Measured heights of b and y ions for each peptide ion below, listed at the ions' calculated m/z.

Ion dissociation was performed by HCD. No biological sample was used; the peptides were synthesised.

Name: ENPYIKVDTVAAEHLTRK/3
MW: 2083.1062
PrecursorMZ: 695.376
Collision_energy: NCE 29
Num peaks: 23
147.11 426 y1
244.09 468 b2
327.71 210 y5++
341.15 83 b3
392.23 139 y6++
404.26 192 y3
427.75 107 y7++
463.26 207 y8++
504.21 155 b4
517.35 274 y4
620.84 190 y11++
654.40 361 y5
670.37 707 y12++
734.42 999 y13++
783.45 125 y6
790.96 584 y14++
854.48 229 y7
872.49 290 y15++
921.02 933 y16++
925.52 293 y8
978.04 91 y17++
1024.59 104 y9
1240.66 141 y11

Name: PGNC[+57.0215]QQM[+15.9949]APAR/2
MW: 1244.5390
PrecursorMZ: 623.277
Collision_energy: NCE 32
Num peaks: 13
155.08 224 b2
175.12 430 y1
269.12 382 b3
343.21 999 y3
414.25 360 y4
489.22 152 y8++
546.24 240 y9++
557.21 275 b5
561.28 238 y5
689.34 309 y6
817.40 338 y7
977.43 254 y8
1148.49 297 y10

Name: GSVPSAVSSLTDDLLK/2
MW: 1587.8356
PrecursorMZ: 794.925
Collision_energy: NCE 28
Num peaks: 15
147.11 63 y1
260.20 39 y2
499.25 19 b6
598.32 22 b7
673.36 999 y13++
704.38 30 y6
722.90 76 y14++
817.47 28 y7
904.50 49 y8
986.52 30 b11
991.53 239 y9
1090.60 111 y10
1161.64 52 y11
1248.67 61 y12
1345.72 175 y13

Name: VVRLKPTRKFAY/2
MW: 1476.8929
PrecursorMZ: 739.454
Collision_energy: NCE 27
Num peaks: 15
182.08 83 y1
199.14 192 b2
355.25 964 b3
468.33 262 b4
475.82 622 b8++
528.28 258 y4
539.86 433 b9++
596.42 455 b5
613.40 269 b10++
648.92 999 b11++
689.92 125 y11++
882.48 831 y7
950.63 191 b8
1010.58 487 y8
1123.66 839 y9

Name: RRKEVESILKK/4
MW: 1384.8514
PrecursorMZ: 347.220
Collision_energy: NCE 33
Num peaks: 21
147.11 420 y1
157.11 24 b2++
194.65 66 y3++
221.16 174 b3++
266.82 14 b6+++
275.21 553 y2
285.68 490 b4++
295.83 42 b7+++
313.21 93 b2
335.21 178 b5++
388.29 459 y3
399.73 999 b6++
443.25 927 b7++
499.79 156 b8++
501.38 48 y4
556.33 24 b9++
570.35 18 b4
588.41 33 y5
669.42 12 b5
798.46 28 b6
885.49 26 b7

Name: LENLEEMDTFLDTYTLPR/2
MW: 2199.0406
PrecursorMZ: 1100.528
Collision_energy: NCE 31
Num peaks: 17
175.12 98 y1
243.13 531 b2
272.17 622 y2
357.18 999 b3
385.26 121 y3
470.26 94 b4
486.30 127 y4
649.37 316 y5
750.41 694 y6
865.44 399 y7
978.53 426 y8
1125.59 324 y9
1226.64 436 y10
1341.67 468 y11
1472.71 432 y12
1601.75 248 y13
1730.79 212 y14

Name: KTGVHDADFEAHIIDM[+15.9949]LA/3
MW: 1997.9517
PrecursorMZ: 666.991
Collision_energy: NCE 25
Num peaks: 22
203.14 116 y2
319.67 6 b6++
350.17 15 y3
355.19 11 b7++
386.24 8 b4
412.70 25 b8++
465.20 8 y4
486.23 15 b9++
523.30 7 b5
550.75 19 b10++
578.29 27 y5
586.27 15 b11++
638.33 18 b6
654.80 90 b12++
711.34 104 b13++
767.89 76 b14++
824.39 22 b8
825.40 328 b15++
828.43 8 y7
898.92 999 b16++
955.46 97 b17++
1171.54 10 b11

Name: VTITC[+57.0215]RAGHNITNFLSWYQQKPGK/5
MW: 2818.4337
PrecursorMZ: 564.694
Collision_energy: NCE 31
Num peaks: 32
147.11 309 y1
201.12 642 b2
204.13 208 y2
301.19 999 y3
343.20 69 y6++
370.85 57 b10+++
424.73 363 y7++
429.28 403 y4
442.23 48 b12+++
480.25 46 b13+++
498.76 185 b9++
499.26 74 y12+++
517.77 272 y8++
529.27 70 b14+++
555.78 482 b10++
557.34 352 y5
561.29 843 y9++
612.32 191 b11++
617.83 274 y10++
654.34 137 y16+++
662.84 155 b12++
685.40 433 y6
691.37 135 y11++
719.86 601 b13++
731.39 75 b6
748.39 168 y12++
793.40 535 b14++
798.91 201 y13++
836.09 133 y21+++
848.46 586 y7
1034.54 162 y8
1121.57 287 y9

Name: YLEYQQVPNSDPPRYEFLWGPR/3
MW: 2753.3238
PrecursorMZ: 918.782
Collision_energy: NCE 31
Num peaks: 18
175.12 38 y1
277.15 161 b2
406.20 97 b3
569.26 12 b4
612.32 21 y9++
709.37 999 y11++
775.42 20 y6
825.38 17 b6
915.95 371 y15++
924.45 20 b7
965.48 75 y16++
1021.50 33 b8
1029.51 87 y17++
1067.53 19 y8
1093.54 60 y18++
1175.07 55 y19++
1239.60 38 y20++
1417.74 46 y11